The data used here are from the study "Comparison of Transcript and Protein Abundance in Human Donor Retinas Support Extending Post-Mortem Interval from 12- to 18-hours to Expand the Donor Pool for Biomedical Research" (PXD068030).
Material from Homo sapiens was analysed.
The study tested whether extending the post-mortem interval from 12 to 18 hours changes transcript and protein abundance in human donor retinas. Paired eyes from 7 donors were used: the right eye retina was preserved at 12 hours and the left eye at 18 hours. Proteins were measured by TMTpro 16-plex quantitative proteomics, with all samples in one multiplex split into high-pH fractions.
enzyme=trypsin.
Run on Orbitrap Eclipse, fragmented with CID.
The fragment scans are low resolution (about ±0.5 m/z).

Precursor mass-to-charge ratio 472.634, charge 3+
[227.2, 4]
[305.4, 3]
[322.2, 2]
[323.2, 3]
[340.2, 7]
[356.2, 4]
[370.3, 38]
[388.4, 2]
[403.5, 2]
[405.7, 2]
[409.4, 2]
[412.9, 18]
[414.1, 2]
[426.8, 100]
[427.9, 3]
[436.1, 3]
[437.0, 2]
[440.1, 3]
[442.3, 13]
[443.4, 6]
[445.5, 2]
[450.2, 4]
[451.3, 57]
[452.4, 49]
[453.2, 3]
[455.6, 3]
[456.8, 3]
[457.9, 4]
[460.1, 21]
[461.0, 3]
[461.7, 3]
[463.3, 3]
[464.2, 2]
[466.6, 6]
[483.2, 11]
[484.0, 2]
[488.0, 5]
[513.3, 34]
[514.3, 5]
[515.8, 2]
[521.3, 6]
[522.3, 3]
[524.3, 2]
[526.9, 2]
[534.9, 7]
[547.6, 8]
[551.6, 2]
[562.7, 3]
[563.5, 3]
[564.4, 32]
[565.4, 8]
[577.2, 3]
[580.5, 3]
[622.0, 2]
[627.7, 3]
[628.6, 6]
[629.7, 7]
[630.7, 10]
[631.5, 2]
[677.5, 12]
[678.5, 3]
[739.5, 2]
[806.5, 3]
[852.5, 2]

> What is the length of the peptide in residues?
It has 7 residues.

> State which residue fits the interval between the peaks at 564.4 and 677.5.
Gap: 113.1 | Match: leucine or isoleucine (L/I) | Residue mass: 113.1

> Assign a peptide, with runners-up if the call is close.
1) (tmtpro)-HAPELLK(tmtpro) - very strong, 99%

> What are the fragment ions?
451.3 = y_1 | 564.4 = y_2 | 677.5 = y_3 | 806.5 = y_4 | 488.0 = y_6(2+) | 442.3 = b_1 | 513.3 = b_2 | 739.5 = b_4 | 370.3 = b_4(2+) | 852.5 = b_5 | 426.8 = b_5(2+) | 483.2 = b_6(2+) | 514.3 = b_2 iso1 | 565.4 = y_2 iso1 | 678.5 = y_3 iso1

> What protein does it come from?
Microtubule-associated protein tau (MAPT, P10636), residues 183 to 189.

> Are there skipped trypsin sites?
It has none.